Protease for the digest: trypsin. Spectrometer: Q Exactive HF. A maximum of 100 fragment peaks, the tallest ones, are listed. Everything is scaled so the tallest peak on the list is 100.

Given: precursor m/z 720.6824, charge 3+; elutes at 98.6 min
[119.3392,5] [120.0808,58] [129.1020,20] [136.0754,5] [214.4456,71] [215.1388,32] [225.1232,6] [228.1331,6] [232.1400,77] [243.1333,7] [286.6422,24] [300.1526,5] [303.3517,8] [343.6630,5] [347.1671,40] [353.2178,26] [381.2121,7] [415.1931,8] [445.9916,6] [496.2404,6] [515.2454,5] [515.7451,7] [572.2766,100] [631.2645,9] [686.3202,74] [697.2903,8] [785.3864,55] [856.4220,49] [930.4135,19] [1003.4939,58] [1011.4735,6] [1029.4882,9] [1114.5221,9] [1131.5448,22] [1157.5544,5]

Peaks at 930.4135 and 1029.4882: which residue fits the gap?
Observed difference: 99.0747. Matching residue: valine (V). Residue mass: 99.0684.

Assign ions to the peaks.
y2	232.1400
y5	572.2766
y5++	286.6422
y6	686.3202
y6++	343.6630
y7	785.3864
y8	856.4220
y9	1003.4939
y10	1131.5448
b2	243.1333
b3	300.1526
b10	930.4135
b11	1029.4882
y10-NH3	1114.5221
b2-H2O	225.1232
b4-H2O	381.2121
b5-H2O	496.2404
b11-H2O	1011.4735
a2	215.1388
internal VQ	228.1331
Imm-F	120.0808

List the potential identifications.
EIGVDTGGSNVQFAVNPENGR
Conf.: 99%

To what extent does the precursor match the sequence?
theoretical_mz=720.6821; error=+0.5 ppm.

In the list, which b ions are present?
b2, b3, b10 and b11.

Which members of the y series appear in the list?
y2, y5, y6, y7, y8, y9 and y10.

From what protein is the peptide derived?
Carbamoyl phosphate synthase large chain (carB, B9L7I5, Nautilia profundicola), residues 272 to 292.